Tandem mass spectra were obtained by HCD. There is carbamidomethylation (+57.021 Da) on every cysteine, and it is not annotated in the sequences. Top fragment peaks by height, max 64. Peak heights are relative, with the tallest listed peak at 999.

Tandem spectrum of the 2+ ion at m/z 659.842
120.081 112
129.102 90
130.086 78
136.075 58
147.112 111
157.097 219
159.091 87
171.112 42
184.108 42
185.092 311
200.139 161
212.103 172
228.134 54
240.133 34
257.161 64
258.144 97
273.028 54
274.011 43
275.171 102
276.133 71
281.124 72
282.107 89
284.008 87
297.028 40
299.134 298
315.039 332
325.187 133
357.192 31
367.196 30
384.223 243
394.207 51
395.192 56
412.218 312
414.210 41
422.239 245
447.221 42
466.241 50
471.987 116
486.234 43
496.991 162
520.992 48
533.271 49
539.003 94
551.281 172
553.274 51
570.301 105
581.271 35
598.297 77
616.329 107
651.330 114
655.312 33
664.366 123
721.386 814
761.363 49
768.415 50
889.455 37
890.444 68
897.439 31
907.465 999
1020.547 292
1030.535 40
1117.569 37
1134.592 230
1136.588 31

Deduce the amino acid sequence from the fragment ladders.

For precursor m/z 659.842 and charge 2+: neutral mass 1317.669 Da.

The y ions, taken from the C-terminus, build up from water plus a proton (19.018):
y1 147.112: +128.094 = K
y2 275.171: +128.059 = Q
y3 422.239: +147.068 = F
y4 551.281: +129.042 = E
y5 664.366: +113.085 = L/I
y6 721.386: +57.020 = G
y7 907.465: +186.079 = W
y8 1020.547: +113.082 = L/I
y9 1134.592: +114.045 = N
From the last y ion to the whole peptide (MH+): 184.08 = a gap that may be P + S (this step gives no order)

Reading from the N-terminal end, the b series starts at a proton (1.007):
b2 185.092: +184.085 = a gap that may be P + S (this step gives no order)
b3 299.134: +114.042 = N
b4 412.218: +113.084 = L/I
b5 598.297: +186.079 = W
b(n) 897.439: +299.142 = a gap, left open
MH+ less water exceeds the last b ion by 403.23, corresponding to a gap, left open

These steps get as far as <184.085>NLWGLEFQK, leaving the gaps open. L = Leu or Ile.

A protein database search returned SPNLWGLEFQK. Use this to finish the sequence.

- SP: calculated 184.085, observed 184.085
Total: 1317.672 Da calculated, 1317.669 Da from the precursor.

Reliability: almost certain
Peak annotations: 120.081 is imm. F; 129.102 is y1-H2O; 130.086 is y1-NH3; 147.112 is y1; 157.097 is a2; 159.091 is imm. W; 171.112 is internal-GL; 184.108 is internal-PN-CO; 185.092 is b2; 200.139 is internal-NL-CO; 212.103 is internal-PN; 228.134 is internal-NL; 257.161 is y2-H2O; 258.144 is y2-NH3; 275.171 is y2; 276.133 is internal-FQ; 281.124 is b3-H2O; 282.107 is b3-NH3; 299.134 is b3; 325.187 is internal-PNL; 357.192 is internal-LWG; 384.223 is a4; 394.207 is b4-H2O; 395.192 is b4-NH3; 412.218 is b4; 414.210 is internal-NLW; 422.239 is y3; 447.221 is internal-GLEF; 486.234 is internal-WGLE; 533.271 is y4-H2O; 551.281 is y4; 570.301 is a5; 581.271 is b5-NH3; 598.297 is b5; 616.329 is y10²⁺; 651.330 is precursor-NH3²⁺; 664.366 is y5; 721.386 is y6; 889.455 is y7-H2O; 890.444 is y7-NH3; 897.439 is b8; 907.465 is y7; 1020.547 is y8; 1117.569 is y9-NH3; 1134.592 is y9